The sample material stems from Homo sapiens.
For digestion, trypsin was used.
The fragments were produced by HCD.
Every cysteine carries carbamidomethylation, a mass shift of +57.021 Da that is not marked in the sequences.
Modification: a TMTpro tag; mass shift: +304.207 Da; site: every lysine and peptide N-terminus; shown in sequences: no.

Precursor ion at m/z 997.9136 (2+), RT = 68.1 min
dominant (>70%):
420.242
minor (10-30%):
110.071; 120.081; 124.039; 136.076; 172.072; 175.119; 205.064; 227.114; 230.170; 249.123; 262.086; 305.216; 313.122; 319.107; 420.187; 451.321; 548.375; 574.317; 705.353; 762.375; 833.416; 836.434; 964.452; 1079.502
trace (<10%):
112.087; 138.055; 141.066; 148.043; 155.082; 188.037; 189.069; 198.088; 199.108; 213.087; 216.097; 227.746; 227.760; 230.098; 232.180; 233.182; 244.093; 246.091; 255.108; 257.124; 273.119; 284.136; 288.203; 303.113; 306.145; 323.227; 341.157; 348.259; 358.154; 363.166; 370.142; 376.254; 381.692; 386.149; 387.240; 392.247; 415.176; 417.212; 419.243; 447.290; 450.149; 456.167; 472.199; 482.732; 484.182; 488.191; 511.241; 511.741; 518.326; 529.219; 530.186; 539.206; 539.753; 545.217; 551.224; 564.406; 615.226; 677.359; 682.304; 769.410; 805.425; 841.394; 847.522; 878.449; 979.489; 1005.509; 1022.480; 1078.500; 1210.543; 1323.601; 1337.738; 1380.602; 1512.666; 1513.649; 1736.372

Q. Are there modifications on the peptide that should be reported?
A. Yes, the following: oxidation on M18.

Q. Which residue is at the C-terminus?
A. Phenylalanine, F.

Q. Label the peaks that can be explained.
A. y2 +M[Oxidation]F (313.122), y3 +G (370.142), y5 +GG (484.182), y6 +M (615.226), b1 +D (420.242), b3 +PG (574.317), b4 +M (705.353), b5 +G (762.375), b6 +A (833.416), b7 +M (964.452), b9 +GG (1078.500), b12 +MGG (1323.601), b13 +G (1380.602), y2-CH4SO (249.123), y3-CH4SO (306.145), y4-CH4SO (363.166), y5-CH4SO (420.187), y6-CH4SO (551.224), a1 (392.247), a4 (677.359), a6 (805.425), internal GGG (172.072), internal GMG (246.091), internal GGM[Oxidation] (262.086), internal GGMG (303.113), internal GGGM[Oxidation] (319.107), internal PGMGAM (545.217), imm F (120.081), cleaved tag (305.216)

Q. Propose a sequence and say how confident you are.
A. DPGMGAMGGMGGGMGGGM[Oxidation]F (99%)